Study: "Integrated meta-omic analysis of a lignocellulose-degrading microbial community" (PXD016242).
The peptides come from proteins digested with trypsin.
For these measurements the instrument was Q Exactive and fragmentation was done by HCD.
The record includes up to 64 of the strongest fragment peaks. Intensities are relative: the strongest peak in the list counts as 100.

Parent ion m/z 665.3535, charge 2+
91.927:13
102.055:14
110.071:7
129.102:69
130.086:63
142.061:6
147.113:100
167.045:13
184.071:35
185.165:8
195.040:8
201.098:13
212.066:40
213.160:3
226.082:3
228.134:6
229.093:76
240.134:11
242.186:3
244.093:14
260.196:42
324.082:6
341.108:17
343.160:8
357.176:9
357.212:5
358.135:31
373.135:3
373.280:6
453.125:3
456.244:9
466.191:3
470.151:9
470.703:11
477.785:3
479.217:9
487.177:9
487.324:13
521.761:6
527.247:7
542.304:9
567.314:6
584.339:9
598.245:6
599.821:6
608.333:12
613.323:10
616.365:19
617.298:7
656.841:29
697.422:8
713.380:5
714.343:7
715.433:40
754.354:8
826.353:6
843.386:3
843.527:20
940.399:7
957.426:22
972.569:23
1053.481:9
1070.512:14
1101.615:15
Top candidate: NNEEKVENLIK
Confidence: 99%
Close rivals: none found
Mods: none
Elemental formula: C56H96N16O21
Mass error: -0.9 ppm
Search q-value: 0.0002
Protein match: Aldehyde-alcohol dehydrogenase (Cthe_0423, A3DCI2)
Measured neutral mass: 1328.692 Da
Stretches of unproven order: none
Fragment annotation:
91.927:13 <?>
102.055:14 <imm(E)>
110.071:7 <?>
129.102:69 <y1-H2O>
130.086:63 <y1-NH3>
142.061:6 <?>
147.113:100 <y1>
167.045:13 <?>
184.071:35 <?>
185.165:8 <?>
195.040:8 <?>
201.098:13 <a2>
212.066:40 <b2-NH3>
213.160:3 <?>
226.082:3 <NE-H2O internal>
228.134:6 <NL internal>
229.093:76 <b2>
240.134:11 <?>
242.186:3 <y2-H2O>
244.093:14 <NE internal>
260.196:42 <y2>
324.082:6 <?>
341.108:17 <b3-NH3>
343.160:8 <VEN internal>
357.176:9 <ENL internal>
357.212:5 <EKV internal>
358.135:31 <b3>
373.135:3 <NEE internal>
373.280:6 <y3>
453.125:3 <?>
456.244:9 <VENL internal>
466.191:3 <?>
470.151:9 <b4-NH3>
470.703:11 <b8-NH3++>
477.785:3 <y8-H2O++>
479.217:9 <b8++>
487.177:9 <b4>
487.324:13 <y4>
521.761:6 <?>
527.247:7 <b9-NH3++>
542.304:9 <y9-H2O++>
567.314:6 <?>
584.339:9 <?>
598.245:6 <b5-NH3>
599.821:6 <y10-NH3++>
608.333:12 <y10++>
613.323:10 <?>
616.365:19 <y5>
617.298:7 <?>
656.841:29 <parent-NH3++>
697.422:8 <y6-H2O>
713.380:5 <?>
714.343:7 <b6>
715.433:40 <y6>
754.354:8 <?>
826.353:6 <b7-NH3>
843.386:3 <b7>
843.527:20 <y7>
940.399:7 <b8-NH3>
957.426:22 <b8>
972.569:23 <y8>
1053.481:9 <b9-NH3>
1070.512:14 <b9>
1101.615:15 <y9>